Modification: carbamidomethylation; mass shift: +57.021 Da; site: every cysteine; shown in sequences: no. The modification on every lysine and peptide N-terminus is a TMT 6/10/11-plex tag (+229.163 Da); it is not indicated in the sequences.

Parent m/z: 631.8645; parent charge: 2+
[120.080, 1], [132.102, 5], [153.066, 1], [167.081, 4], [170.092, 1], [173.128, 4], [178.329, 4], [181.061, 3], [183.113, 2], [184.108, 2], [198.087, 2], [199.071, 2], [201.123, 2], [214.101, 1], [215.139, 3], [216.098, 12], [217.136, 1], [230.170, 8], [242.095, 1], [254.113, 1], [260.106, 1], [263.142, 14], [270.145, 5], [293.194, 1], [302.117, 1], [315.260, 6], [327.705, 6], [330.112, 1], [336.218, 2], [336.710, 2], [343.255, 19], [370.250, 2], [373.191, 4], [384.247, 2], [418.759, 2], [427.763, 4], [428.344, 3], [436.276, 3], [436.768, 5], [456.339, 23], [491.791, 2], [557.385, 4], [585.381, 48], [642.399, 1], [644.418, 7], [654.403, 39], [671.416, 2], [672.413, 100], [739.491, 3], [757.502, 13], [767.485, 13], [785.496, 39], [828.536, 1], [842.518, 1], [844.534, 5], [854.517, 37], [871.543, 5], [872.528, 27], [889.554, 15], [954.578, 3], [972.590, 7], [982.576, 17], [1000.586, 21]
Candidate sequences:
1. LIESLSQML [0.99]
Molecular formula: C53[13C]4H100N11[15N]O17S
Calculated monoisotopic mass: 1261.7155 Da
Precursor error: -0.8 ppm
Explained intensity: 84%
Bonds covered: 8 of 8
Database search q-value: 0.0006
Species: Homo sapiens
Neutral mass: 1261.714 Da
Order taken from the database: none
Fragment ions: {"132.102": "y1", "173.128": "SL-CO internal", "183.113": "SL-H2O internal", "198.087": "SQ-H2O internal", "201.123": "SL internal", "216.098": "SQ internal", "230.170": "cleaved tag", "260.106": "QM internal", "263.142": "y2", "315.260": "a1", "343.255": "b1", "373.191": "y3-H2O", "428.344": "a2", "456.339": "b2", "557.385": "a3", "585.381": "b3", "644.418": "a4", "654.403": "b4-H2O", "672.413": "b4", "757.502": "a5", "767.485": "b5-H2O", "785.496": "b5", "844.534": "a6", "854.517": "b6-H2O", "872.528": "b6", "972.590": "a7", "982.576": "b7-H2O", "1000.586": "b7"}

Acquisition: organism=Homo sapiens. Conditions of this sample: material: cultured cells. Digestion was done with trypsin. Measured on Orbitrap Fusion Lumos (HCD).